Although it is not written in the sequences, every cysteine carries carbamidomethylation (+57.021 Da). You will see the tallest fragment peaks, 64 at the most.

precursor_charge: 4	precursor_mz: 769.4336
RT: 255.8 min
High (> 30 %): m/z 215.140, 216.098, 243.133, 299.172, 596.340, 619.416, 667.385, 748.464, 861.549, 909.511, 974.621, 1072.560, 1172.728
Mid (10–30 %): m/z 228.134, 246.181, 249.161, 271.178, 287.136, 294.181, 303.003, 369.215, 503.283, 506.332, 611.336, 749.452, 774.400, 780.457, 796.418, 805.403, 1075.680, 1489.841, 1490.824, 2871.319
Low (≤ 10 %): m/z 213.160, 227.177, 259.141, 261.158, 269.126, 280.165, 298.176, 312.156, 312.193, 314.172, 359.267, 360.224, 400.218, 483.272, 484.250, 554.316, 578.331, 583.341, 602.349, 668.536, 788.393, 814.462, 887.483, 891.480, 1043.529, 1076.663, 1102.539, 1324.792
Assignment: IGQPSIALEYINTAIESTPTLIELFLVK isolated at M+1 - high
Monoisotopic mass: 3072.6999 Da
Explained intensity: 82%
Source protein: N-alpha-acetyltransferase 15, NatA auxiliary subunit (NAA15, Q9BXJ9)
Location: 387-414
Taxon: Homo sapiens
Precursor neutral mass: 3073.705 Da (M+1 peak)
Order taken from the database: I1-Q3, P4-I6, I11-I15, E16-T18, V27-K28
Peaks accounted for:
213.160	int(LV)
215.140	int(TL)
216.098	int(NT)
227.177	int(LI)
228.134	int(IN)
243.133	int(LE)
246.181	y2
261.158	int(LF)
269.126	int(NTA-H2O)
271.178	a3
280.165	int(PSI-H2O)
287.136	int(NTA)
294.181	int(PTL-H2O)
298.176	int(PSI)
299.172	b3
312.193	int(PTL)
314.172	int(ALE)
359.267	y3
369.215	int(PSIA)
400.218	int(INTA)
503.283	int(IELF)
506.332	y4
554.316	int(PTLIE)
578.331	b6-H2O
596.340	b6
611.336	int(PSIALE)
619.416	y5
667.385	b7
748.464	y6
780.457	b8
861.549	y7
891.480	b9-H2O
909.511	b9
974.621	y8
1072.560	b10
1075.680	y9
1172.728	y10
1489.841	y13

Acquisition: The sample was taken from Homo sapiens. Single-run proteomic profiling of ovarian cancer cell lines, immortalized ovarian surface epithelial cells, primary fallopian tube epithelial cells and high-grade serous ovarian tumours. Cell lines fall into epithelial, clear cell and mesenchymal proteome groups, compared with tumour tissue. The sample: material: cell line; strain: JHOS4. Proteolysis: trypsin. Fragmentation was done with HCD.